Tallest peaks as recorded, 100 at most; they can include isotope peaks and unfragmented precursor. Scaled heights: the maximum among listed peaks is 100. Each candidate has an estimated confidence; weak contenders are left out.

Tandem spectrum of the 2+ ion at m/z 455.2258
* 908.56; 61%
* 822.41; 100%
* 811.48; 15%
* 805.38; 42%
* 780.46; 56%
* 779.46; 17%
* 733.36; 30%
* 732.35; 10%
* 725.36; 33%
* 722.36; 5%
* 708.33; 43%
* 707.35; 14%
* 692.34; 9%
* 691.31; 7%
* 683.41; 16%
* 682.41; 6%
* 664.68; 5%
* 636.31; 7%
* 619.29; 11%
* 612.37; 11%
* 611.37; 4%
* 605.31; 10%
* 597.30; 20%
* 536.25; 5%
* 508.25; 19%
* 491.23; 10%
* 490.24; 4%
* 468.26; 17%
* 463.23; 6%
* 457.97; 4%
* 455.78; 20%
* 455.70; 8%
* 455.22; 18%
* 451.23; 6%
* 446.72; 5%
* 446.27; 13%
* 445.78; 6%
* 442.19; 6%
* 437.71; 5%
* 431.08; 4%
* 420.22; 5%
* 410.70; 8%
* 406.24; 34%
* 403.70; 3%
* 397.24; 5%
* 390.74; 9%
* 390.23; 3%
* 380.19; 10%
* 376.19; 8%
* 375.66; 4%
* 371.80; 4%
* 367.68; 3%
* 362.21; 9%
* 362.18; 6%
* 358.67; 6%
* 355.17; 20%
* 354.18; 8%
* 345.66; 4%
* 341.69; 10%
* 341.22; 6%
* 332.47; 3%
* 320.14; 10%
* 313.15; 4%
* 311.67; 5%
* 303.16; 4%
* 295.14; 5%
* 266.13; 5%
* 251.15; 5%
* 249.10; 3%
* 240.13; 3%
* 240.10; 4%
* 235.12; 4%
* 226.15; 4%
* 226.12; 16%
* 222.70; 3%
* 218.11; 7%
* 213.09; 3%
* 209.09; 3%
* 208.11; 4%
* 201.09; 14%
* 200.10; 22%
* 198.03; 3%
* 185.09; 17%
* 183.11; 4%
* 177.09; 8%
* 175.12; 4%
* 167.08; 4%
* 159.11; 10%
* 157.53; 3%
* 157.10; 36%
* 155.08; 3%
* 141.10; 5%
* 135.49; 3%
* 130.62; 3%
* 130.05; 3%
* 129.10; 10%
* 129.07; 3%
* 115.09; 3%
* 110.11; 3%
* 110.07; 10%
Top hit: SPQELHQA
Certainty: near certain, 99%
Molecular formula: C38H60N12O14
Calculated mass: 908.4352 Da
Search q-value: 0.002
Order taken from the database: none
Identified fragments: immonium H 110.07 | a2 157.10 | b2-H2O 167.08 | b2 185.09 | y2-H2O 200.10 | y2-NH3 201.09 | y2 218.11 | y4-NH3(2+) 226.12 | LH internal 251.15 | HQ internal 266.13 | b3-H2O 295.14 | b3 313.15 | y6-H2O(2+) 354.18 | y3 355.17 | ELH-H2O internal 362.18 | ELH internal 380.19 | b7(2+) 410.70 | b4 442.19 | precursor-NH3(2+) 446.72 | y4-NH3 451.23 | y4 468.26 | QELH internal 508.25 | y5 597.30 | PQELH internal 605.31 | b6 692.34 | y6-H2O 707.35 | y6-NH3 708.33 | y6 725.36 | PQELHQ internal 733.36 | y7-NH3 805.38 | y7 822.41

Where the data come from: Origin (species): Homo sapiens. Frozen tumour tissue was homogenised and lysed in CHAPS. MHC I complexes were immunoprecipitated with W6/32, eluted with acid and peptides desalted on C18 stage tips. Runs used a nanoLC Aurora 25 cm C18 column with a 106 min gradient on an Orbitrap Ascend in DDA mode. Conditions of this sample: material: primary tumor tissue (colon); clinical group: colorectal adenocarcinoma; extract: HLA class I peptides (W6/32 immunoprecipitation). Which protease was used? None; the peptides were measured undigested. What were the spectra measured on? Orbitrap Ascend.